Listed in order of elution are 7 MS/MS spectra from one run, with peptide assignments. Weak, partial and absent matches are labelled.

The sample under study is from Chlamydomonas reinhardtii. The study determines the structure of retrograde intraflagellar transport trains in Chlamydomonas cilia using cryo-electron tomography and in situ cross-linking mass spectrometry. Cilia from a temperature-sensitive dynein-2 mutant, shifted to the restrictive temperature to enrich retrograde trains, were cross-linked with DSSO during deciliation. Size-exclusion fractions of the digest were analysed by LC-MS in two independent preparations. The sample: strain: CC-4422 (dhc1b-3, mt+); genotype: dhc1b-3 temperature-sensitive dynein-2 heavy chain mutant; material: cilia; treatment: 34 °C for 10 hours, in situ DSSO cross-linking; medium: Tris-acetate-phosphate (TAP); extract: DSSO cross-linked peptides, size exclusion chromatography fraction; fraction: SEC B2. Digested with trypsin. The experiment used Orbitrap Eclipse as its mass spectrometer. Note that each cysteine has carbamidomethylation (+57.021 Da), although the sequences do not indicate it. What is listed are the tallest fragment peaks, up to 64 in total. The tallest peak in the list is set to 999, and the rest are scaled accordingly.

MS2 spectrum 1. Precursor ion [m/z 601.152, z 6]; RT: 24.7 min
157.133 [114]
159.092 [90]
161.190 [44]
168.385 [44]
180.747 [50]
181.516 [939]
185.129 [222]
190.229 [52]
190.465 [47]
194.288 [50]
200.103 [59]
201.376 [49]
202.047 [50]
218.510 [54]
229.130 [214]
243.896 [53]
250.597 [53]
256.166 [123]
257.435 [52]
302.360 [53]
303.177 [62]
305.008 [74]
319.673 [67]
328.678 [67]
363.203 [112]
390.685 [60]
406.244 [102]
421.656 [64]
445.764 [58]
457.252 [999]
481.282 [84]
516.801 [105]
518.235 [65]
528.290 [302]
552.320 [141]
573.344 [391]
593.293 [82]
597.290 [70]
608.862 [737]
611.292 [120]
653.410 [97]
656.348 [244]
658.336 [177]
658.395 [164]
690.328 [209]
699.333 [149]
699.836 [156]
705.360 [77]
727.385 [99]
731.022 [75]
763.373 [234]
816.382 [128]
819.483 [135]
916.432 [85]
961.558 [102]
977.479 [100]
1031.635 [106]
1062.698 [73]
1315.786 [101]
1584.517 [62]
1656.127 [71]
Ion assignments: {"y3 +AGR": 303.177, "y5 +PG": 457.252, "y5^2": 229.130, "y6 +A": 528.290, "y7 +Q": 656.348, "y7^2": 328.678, "y8 +A": 727.385, "y10 +SY": 977.479, "b2 +LA": 185.129, "b3 +A": 256.166, "b7": 653.410, "b11": 1031.635, "b12^2 +N": 573.344, "b13^2 +A": 608.862, "b14 +V": 1315.786, "b14^2": 658.395, "a2": 157.133, "internal AQ": 200.103, "internal PPPA": 363.203, "Imm-W": 159.092}
Proposed peptides: {"LAAAGLRPPALNAVPPPAPPSHGGASAWSYAQAPGAGR": 0.90}
Share of listed intensity explained: 50%
Source protein: non-specific serine/threonine protein kinase (CHLRE_12g560350v5, A0A2K3D5H6)

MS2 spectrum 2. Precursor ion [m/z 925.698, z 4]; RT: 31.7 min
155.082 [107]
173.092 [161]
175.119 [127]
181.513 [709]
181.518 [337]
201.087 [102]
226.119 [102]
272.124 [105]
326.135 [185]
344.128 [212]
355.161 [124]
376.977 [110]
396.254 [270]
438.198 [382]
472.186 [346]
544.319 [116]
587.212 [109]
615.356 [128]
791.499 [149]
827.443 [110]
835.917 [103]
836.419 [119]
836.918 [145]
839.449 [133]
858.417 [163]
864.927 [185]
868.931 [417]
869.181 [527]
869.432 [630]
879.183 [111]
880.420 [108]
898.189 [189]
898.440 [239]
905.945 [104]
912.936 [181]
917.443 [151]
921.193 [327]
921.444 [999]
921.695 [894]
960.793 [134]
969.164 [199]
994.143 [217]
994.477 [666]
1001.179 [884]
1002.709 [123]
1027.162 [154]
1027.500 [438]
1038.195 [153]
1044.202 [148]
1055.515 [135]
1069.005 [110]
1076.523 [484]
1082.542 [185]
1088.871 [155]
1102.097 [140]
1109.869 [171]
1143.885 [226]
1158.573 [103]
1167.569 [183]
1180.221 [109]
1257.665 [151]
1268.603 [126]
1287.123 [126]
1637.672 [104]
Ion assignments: {"y1 +R": 175.119, "y5": 544.319, "y6 +A": 615.356, "y15^2": 835.917, "y18^2 +MAD": 994.477, "y23^2": 1268.603, "y25^3 +LT": 917.443, "y27^3 +TE": 994.143, "y28^3 +V": 1027.162, "y30^3 +TF": 1109.869, "b2 +EA": 201.087, "b3 +A": 272.124, "b4-18": 355.161, "a2": 173.092, "p-18^4": 921.193, "p-17^4": 921.444, "y15^2 M+1": 836.419, "y15^2 M+2": 836.918, "p-17^4 M+1": 921.695, "y28^3 M+1": 1027.500}
Proposed peptides: {"EAATTFVTELTSGKEFMADHKEGQM[Oxidation]ESLAANIAR": 0.85}
Share of listed intensity explained: 35%
Source protein: AAA+ ATPase domain-containing protein (CHLRE_16g685450v5, A0A2K3CUR8)

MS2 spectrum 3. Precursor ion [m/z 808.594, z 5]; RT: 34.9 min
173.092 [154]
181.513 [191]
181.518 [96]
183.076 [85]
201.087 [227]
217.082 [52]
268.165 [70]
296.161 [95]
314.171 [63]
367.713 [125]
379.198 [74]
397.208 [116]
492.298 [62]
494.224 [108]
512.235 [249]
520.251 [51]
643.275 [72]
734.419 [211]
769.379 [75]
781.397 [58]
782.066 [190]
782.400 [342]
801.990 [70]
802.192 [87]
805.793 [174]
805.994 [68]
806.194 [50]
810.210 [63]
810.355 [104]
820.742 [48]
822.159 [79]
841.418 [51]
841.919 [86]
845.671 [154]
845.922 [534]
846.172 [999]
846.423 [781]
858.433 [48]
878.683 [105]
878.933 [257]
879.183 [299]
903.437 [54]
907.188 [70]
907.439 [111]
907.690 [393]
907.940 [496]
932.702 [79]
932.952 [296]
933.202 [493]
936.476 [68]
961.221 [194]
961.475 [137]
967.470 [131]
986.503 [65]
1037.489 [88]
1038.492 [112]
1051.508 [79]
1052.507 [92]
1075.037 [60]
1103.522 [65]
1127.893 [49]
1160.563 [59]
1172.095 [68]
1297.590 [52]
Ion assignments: {"y7": 734.419, "y7^2": 367.713, "y9 +SD": 936.476, "y10 +D": 1051.508, "y22^3": 781.397, "b2 +EA": 201.087, "b3 +L": 314.171, "b2-18": 183.076, "b3-18": 296.161, "b4-18": 397.208, "b5-18": 512.235, "b6-18": 643.275, "a2": 173.092, "y10 M+1": 1052.507}
Proposed peptides: {"EALTDMPPRAEEELDPVTLHNSALINMDSDPTGGFKK": 0.60}

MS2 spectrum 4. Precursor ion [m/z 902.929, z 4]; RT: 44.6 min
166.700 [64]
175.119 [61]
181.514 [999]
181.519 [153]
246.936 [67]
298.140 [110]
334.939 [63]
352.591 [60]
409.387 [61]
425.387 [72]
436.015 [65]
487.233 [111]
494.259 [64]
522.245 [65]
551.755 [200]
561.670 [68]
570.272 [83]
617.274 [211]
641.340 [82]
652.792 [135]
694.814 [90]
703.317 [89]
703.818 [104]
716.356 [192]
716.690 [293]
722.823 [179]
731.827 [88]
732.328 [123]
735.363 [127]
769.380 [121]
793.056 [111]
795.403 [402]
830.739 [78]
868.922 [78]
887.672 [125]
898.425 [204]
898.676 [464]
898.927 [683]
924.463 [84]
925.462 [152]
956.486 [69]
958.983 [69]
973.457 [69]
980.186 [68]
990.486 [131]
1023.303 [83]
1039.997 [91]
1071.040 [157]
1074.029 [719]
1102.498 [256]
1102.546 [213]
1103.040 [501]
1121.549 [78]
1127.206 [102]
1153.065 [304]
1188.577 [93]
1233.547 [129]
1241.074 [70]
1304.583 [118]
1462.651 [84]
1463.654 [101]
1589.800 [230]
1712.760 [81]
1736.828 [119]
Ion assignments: {"y1 +R": 175.119, "y7": 924.463, "y13": 1589.800, "y13^2": 795.403, "y14 +M[Oxidation]": 1736.828, "y14^2": 868.922, "y15^2 +L": 925.462, "y18^2 +PAE": 1074.029, "y19^2 +G": 1102.546, "y19^3": 735.363, "y20^2 +T": 1153.065, "y21^2 +A": 1188.577, "b6": 716.356, "b9 +DAA": 973.457, "b9^2": 487.233, "b10 +E": 1102.498, "b10^2": 551.755, "b11 +M": 1233.547, "b11^2": 617.274, "b12 +A": 1304.583, "b12^2": 652.792, "b13^2 +T": 703.317, "b14 +G": 1462.651, "b14^2": 731.827, "b14-18^2": 722.823, "p-18^4": 898.425, "p-17^4": 898.676, "internal PAE": 298.140, "b13^2 M+1": 703.818, "b14^2 M+1": 732.328, "p-17^4 M+1": 898.927, "y19^2 M+1": 1103.040, "b14 M+1": 1463.654}
Proposed peptides: {"TEELSRDAAEMATGPAELM[Oxidation]PPDLKDCIFEVTR": 0.90}
Share of listed intensity explained: 64%
Source protein: MIR domain-containing protein (CHLRE_16g665450v5, A0A2K3CTW4)

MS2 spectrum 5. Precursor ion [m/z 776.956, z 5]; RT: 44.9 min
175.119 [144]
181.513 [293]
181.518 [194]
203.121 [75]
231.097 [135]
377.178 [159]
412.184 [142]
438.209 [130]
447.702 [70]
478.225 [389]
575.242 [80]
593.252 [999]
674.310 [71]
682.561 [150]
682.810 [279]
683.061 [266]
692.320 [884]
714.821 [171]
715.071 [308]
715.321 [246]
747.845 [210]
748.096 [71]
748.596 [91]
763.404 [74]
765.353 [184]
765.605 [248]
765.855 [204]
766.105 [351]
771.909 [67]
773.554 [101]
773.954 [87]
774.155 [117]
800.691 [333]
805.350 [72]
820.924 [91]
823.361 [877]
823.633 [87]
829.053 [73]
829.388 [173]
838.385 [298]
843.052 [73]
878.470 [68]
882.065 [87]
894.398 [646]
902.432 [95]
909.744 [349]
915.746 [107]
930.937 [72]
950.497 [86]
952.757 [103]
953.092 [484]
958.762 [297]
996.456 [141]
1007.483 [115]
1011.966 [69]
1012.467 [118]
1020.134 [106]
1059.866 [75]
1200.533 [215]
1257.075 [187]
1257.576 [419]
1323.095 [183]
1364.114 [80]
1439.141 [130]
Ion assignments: {"y1 +R": 175.119, "y3 +SD": 377.178, "y4 +T": 478.225, "y5 +D": 593.252, "y6 +V": 692.320, "y7 +M": 823.361, "y7^2": 412.184, "y8 +A": 894.398, "y8^2": 447.702, "y9 +L": 1007.483, "b4": 438.209, "b14^2": 763.404, "b22^2": 1200.533, "b22^3": 800.691, "b23^2 +L": 1257.075, "b23^3": 838.385, "b24^3 +M": 882.065, "b25^3 +T": 915.746, "b26^3 +E": 958.762, "b27^3 +L": 996.456, "b28^3 +A": 1020.134, "y5-18": 575.242, "y6-18": 674.310, "y7-18": 805.350, "b25-18^2": 1364.114, "p-17^5": 773.554, "internal TE": 231.097, "b23^2 M+1": 1257.576}
Proposed peptides: {"NSHVAVAIDKDLYVM[Oxidation]MGDHDGDLMTELAMVDTSDR": 0.50, "NSHVAVAIDKDLYVMM[Oxidation]GDHDGDLMTELAMVDTSDR": 0.40}

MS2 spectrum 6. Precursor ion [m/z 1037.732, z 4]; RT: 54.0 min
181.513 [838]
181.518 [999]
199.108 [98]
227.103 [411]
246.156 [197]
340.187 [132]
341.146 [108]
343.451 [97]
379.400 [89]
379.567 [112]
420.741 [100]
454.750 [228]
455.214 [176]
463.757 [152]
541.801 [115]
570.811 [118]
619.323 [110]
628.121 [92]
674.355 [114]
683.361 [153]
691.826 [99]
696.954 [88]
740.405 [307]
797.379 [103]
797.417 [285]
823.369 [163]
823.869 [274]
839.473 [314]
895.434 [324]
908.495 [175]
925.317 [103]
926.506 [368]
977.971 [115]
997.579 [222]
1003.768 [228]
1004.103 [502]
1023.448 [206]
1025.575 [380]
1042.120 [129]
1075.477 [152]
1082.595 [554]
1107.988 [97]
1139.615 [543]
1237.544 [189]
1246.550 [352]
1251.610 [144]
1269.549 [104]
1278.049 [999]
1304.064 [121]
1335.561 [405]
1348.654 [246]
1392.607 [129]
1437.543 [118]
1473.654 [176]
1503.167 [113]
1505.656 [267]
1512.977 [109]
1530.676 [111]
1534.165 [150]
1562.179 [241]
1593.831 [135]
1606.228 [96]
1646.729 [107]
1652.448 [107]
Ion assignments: {"y2 +AR": 246.156, "y5 +IME": 619.323, "y7 +FE": 895.434, "y10 +QEV": 1251.610, "y11 +P": 1348.654, "y21^2": 1278.049, "y22^2 +D": 1335.561, "y25^3 +PEL": 1003.768, "y27^2 +GG": 1562.179, "b7": 740.405, "b8 +V": 839.473, "b9 +S": 926.506, "b9^2": 463.757, "b10 +V": 1025.575, "b11 +G": 1082.595, "b11^2": 541.801, "b12 +G": 1139.615, "b14^2 +PE": 683.361, "b16 +LD": 1593.831, "b16^2": 797.417, "b9-18": 908.495, "b9-18^2": 454.750, "b14-18^2": 674.355, "a10": 997.579, "internal PE-28": 199.108, "internal PE": 227.103, "internal PEL": 340.187, "internal GGPE": 341.146, "internal PELD": 455.214, "y25^3 M+1": 1004.103}
Proposed peptides: {"QSRPLSAVSVGGPELDPEDSMFHTDM[Oxidation]PQEVFEIMEAR": 0.45, "QSRPLSAVSVGGPELDPEDSM[Oxidation]FHTDMPQEVFEIMEAR": 0.45}
Source protein: Uncharacterized protein (CHLRE_01g040600v5, A0A2K3E7E5)

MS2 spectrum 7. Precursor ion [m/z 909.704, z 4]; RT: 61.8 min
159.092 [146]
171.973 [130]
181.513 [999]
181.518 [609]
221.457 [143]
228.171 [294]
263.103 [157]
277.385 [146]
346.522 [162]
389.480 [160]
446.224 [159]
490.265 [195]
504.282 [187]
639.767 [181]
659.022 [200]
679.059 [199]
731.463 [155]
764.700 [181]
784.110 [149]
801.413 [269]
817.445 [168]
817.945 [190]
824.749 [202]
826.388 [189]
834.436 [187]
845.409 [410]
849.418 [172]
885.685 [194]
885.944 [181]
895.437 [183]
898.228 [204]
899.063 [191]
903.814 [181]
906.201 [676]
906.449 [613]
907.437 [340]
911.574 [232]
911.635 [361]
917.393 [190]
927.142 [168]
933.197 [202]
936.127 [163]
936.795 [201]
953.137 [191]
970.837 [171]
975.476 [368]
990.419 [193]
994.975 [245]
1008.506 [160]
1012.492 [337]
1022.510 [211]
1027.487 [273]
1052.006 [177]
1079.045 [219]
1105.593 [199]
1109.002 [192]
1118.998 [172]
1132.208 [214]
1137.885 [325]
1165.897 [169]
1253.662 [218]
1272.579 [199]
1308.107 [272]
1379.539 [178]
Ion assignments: {"y8": 834.436, "y11 +LSA": 1105.593, "b2 +VK": 228.171, "b4 +DF": 490.265, "b8": 1012.492, "b15^2": 895.437, "y10-17": 975.476, "b7-64": 801.413}
Proposed peptides: {"VKDFIM[Oxidation]DFDKLNSGYVFPNHFLSALSMAGIDK": 0.40, "VKDFIMDFDKLNSGYVFPNHFLSALSM[Oxidation]AGIDK": 0.20}